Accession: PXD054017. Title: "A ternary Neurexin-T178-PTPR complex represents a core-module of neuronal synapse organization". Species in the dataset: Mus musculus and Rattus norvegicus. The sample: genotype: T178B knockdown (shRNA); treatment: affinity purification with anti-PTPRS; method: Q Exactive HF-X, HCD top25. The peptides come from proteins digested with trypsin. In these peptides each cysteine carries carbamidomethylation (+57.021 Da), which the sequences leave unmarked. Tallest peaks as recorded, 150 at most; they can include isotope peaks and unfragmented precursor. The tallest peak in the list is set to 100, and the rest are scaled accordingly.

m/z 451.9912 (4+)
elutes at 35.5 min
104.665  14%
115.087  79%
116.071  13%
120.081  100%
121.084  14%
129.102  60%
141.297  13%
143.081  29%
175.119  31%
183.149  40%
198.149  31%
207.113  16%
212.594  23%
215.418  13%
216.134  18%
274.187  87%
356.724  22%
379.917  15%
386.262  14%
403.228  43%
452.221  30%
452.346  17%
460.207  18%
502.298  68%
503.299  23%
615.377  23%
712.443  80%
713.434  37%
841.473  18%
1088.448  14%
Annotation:
mz,ion
175.119,y1
274.187,y2
403.228,y3
502.298,y4
615.377,y5
712.443,y6
356.724,y6^2
841.473,y7
143.081,b2
115.087,a2
216.134,internal SK
120.081,immonium F
121.084,immonium F isotope
503.299,y4 isotope
Matches:
1) AAFSKDESKEPIVEVR (0.99)
Calculated mass: 1803.9367 Da
Mass error: -0.5 ppm
Backbone bonds with an ion: 8 of 15
Precursor neutral mass: 1803.936 Da
Order taken from the database: F3-K9